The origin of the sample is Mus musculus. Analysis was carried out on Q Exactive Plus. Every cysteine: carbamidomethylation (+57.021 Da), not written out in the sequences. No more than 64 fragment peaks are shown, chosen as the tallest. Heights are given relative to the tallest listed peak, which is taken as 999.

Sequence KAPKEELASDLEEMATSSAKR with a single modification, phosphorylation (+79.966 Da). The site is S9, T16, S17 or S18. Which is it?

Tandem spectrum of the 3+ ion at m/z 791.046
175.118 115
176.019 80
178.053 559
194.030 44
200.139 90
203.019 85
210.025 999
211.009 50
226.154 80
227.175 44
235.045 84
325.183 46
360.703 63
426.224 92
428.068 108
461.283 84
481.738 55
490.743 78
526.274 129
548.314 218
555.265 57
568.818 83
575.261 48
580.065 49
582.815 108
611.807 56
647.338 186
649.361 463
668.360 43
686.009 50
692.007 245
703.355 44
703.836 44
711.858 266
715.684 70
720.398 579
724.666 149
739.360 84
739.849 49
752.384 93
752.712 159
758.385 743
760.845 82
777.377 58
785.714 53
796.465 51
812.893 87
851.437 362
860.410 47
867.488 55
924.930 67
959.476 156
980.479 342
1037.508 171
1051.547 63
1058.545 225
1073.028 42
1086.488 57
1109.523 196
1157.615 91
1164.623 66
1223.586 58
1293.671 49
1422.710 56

S9 is the site: KAPKEELAS[+79.9663]DLEEMATSSAKR. y6 at 649.361, y7 at 720.398 and y8 at 851.437 can be explained by S9 but not by T16. Supporting ion data: y6 at 649.361, y7 at 720.398 and y8 at 851.437. Fit: S9, not S17. What is seen for y6 at 649.361, y7 at 720.398 and y8 at 851.437 fits S9 and does not fit S18.

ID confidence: high, 99%
Interpreted peaks: 758.385 = parent-H3PO4(3+) | 720.398 = y7 | 649.361 = y6 | 851.437 = y8 | 980.479 = y9 | 711.858 = b13-H3PO4(2+) | 548.314 = y5 | 1109.523 = y10 | 647.338 = b12-H3PO4(2+) | 1037.508 = y19-H3PO4(2+) | 724.666 = y19(3+) | 526.274 = b10-H3PO4(2+) | 175.118 = y1 | 582.815 = b11-H3PO4(2+) | 426.224 = y8(2+) | 200.139 = b2 | 812.893 = b15-H3PO4(2+) | 461.283 = y4 | 760.845 = b13(2+) | 226.154 = int. PK | 490.743 = y9(2+) | 924.930 = y17-H3PO4(2+) | 1164.623 = b11-H3PO4 | 1051.547 = b10-H3PO4 | 360.703 = y7(2+) | 777.377 = b14-H3PO4(2+) | 1086.488 = y19(2+) | 555.265 = y10(2+) | 611.807 = y11(2+) | 1422.710 = b13-H3PO4 | 867.488 = b8 | 481.738 = y9-H2O(2+) | 1293.671 = b12-H3PO4 | 575.261 = b10(2+) | 860.410 = y16-H3PO4(2+) | 325.183 = y6(2+) | 703.836 = y13-H3PO4(2+) | 668.360 = int. PKEELA | 1073.028 = y20-H3PO4(2+)